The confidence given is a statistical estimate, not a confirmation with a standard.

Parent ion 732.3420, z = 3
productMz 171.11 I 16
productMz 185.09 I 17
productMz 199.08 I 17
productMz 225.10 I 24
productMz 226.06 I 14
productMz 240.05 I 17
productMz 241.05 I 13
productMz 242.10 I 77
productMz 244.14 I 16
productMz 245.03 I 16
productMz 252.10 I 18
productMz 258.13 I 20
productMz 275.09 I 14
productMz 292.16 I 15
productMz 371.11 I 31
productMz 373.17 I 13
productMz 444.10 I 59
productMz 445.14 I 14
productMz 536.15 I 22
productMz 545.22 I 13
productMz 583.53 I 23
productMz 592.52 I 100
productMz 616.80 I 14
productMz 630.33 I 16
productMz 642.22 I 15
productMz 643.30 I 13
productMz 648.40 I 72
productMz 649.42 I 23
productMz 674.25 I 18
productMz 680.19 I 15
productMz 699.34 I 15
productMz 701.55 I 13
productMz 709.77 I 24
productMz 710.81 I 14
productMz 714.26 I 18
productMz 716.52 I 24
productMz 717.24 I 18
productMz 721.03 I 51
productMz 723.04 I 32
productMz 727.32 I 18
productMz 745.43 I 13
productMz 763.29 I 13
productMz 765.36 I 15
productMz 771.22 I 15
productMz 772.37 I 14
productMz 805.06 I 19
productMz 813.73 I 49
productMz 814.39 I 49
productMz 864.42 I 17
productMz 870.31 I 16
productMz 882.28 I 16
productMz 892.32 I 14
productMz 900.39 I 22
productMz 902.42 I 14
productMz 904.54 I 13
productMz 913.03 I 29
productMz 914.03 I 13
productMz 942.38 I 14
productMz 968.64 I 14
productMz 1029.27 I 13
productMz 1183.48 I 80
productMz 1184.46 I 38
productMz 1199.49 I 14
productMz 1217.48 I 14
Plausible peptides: {"LQEPTPSSGDPGEHDPASTHK[+8.0142]": 0.99}
Molecular formula: C85[13C]6H139N25[15N]2O36
Calculated mass: 2194.0018 Da
Precursor mass error: +1.1 ppm
Explained intensity: 42%
Neutral mass: 2194.004 Da
Residues the ladder does not order: L1-Q2, P6-D10, P11-E13, D15-T19, H20-K21
Peak assignments:
m/z 592.52: y11++
m/z 1183.48: y11
m/z 242.10: b2
m/z 648.40: y6 or b13++
m/z 813.73: y16++
m/z 1184.46: y11 isotope
m/z 371.11: b3
m/z 913.03: y18++
m/z 225.10: b2-NH3
m/z 900.39: y8
m/z 717.24: b14++
m/z 864.42: y17++
m/z 630.33: y6-H2O
m/z 292.16: y2
m/z 765.36: y15++ or b15-H2O++
m/z 275.09: y2-NH3
m/z 763.29: y7

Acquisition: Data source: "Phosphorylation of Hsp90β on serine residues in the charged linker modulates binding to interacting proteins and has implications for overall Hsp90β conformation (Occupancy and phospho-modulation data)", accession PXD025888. Species sampled: Homo sapiens. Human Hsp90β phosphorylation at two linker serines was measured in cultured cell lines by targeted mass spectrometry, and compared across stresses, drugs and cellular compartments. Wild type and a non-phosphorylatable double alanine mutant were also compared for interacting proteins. Recorded on Orbitrap Fusion. The fragment scans are low resolution (about ±0.5 m/z).